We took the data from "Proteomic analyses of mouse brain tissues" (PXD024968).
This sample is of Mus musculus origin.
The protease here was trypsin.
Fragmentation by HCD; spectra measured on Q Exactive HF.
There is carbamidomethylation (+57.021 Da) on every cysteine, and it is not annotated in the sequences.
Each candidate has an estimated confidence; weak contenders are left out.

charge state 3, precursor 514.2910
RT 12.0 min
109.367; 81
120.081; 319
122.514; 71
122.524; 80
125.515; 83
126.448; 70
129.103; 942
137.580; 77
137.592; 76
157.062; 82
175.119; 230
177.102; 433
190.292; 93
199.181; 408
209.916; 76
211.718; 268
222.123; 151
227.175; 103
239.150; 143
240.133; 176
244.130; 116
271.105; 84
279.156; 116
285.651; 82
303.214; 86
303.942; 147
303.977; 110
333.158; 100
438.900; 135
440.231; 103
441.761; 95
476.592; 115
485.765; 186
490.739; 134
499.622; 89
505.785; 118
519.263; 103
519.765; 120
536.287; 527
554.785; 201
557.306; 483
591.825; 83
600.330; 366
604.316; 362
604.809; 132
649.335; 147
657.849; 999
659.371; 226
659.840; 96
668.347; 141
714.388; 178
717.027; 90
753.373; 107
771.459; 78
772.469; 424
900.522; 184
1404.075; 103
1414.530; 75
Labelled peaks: 175.119 = y1; 199.181 = a2; 227.175 = b2; 438.900 = y11 3+; 476.592 = y12 3+; 485.765 = y8 2+; 536.287 = y9 2+; 591.825 = y10-NH3 2+; 600.330 = y10 2+; 649.335 = y11-NH3 2+; 657.849 = y11 2+; 714.388 = y12 2+; 753.373 = y6-NH3; 771.459 = b7
Potential peptides:
- LLDKTTVSHNTRR, 0.99
Precursor mass error: +2.0 ppm; Matched intensity: 33%; Cleavages seen: 7 of 12; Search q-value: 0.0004; Source protein: NADH-cytochrome b5 reductase 1 (Cyb5r1, Q9DB73); Taxon: Mus musculus